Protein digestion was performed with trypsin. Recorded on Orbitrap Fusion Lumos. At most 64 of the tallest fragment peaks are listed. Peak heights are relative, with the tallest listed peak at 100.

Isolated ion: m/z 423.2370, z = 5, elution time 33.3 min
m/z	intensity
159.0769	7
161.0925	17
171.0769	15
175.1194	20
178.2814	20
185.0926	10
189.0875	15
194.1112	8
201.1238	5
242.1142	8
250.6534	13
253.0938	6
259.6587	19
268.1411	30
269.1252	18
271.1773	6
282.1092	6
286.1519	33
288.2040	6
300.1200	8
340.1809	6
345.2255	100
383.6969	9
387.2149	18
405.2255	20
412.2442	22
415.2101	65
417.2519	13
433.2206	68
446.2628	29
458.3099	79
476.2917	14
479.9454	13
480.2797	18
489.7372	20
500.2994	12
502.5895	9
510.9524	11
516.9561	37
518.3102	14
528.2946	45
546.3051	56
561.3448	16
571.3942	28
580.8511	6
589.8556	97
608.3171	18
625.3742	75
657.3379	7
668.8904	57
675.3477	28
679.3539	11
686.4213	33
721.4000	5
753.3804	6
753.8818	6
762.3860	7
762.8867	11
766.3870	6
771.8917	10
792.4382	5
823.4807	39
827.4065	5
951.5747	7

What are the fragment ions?
y1 +R: 175.1194
y2 +L: 288.2040
y3 +G: 345.2255
y4 +I: 458.3099
y5 +I: 571.3942
y6 +D: 686.4213
y7 +H: 823.4807
y7++: 412.2442
y8 +K: 951.5747
y8++: 476.2917
y10++ +GL: 561.3448
y11++ +G: 589.8556
y12++ +A: 625.3742
y12+++: 417.2519
y13++ +S: 668.8904
y13+++: 446.2628
y14+++ +T: 479.9454
b2 +ER: 286.1519
b3 +F: 433.2206
b4 +L: 546.3051
b5 +E: 675.3477
y2-NH3: 271.1773
y11-H2O++: 580.8511
b2-H2O: 268.1411
b2-NH3: 269.1252
b3-H2O: 415.2101
b4-H2O: 528.2946
b5-H2O: 657.3379
b14-H2O++: 762.3860
a3: 405.2255
a4: 518.3102
int(SA): 159.0769
int(TS-CO): 161.0925
int(TS-H2O): 171.0769
int(TS): 189.0875
int(HD): 253.0938
y14+++ M+1: 480.2797
b14-H2O++ M+1: 762.8867

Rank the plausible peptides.
ERFLETSAGGLKHDIIGLR
Match confidence: 99%